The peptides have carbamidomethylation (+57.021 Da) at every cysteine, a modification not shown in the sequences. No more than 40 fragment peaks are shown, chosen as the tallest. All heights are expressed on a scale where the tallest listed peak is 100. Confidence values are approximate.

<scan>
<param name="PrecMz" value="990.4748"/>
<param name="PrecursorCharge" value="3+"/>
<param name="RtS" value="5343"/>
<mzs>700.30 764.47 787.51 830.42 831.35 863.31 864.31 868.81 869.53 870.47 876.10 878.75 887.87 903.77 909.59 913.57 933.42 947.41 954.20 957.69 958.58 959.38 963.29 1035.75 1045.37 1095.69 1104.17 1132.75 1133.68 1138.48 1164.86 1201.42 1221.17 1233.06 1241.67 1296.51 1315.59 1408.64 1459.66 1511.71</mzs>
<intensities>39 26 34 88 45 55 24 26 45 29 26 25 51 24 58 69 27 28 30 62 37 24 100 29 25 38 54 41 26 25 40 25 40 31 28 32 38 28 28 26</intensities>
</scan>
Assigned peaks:
y6 764.47
y7 863.31
y7 M+1 864.31
b15-H2O^2+ 876.10
y14^2+ 878.75
b18-H2O^2+ or b18-NH3^2+ 1045.37
y19^2+ 1164.86
y10 1201.42
y20^2+ 1221.17
b21^2+ 1241.67
y11 1315.59
b24^2+ 1408.64
Call: EDGNILGHK(+8)LEYNYNSHNVYIM(ox)ADK(+8) 0.90
PTMs: a heavy SILAC label on K9, oxidation on M22 and a heavy SILAC label on K25 | Calculated monoisotopic mass: 2968.3996 Da | Intensity explained: 25% | Taxon: Aequorea victoria | Neutral mass: 2968.403 Da

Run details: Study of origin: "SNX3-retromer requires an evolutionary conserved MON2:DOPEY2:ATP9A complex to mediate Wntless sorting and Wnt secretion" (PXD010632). Sample origin: Homo sapiens. The sample: strain: RPE-1; material: cell lysate; extract: GFP nanotrap immunoprecipitation; silac channels: GFP (light), GFP-SNX3 (medium), GFP-SNX12 (heavy). The proteins were cleaved with trypsin. The mass spectrometer used was LTQ Orbitrap Velos, with CID as the fragmentation method. MS2 resolution: low (0.5 m/z tolerance).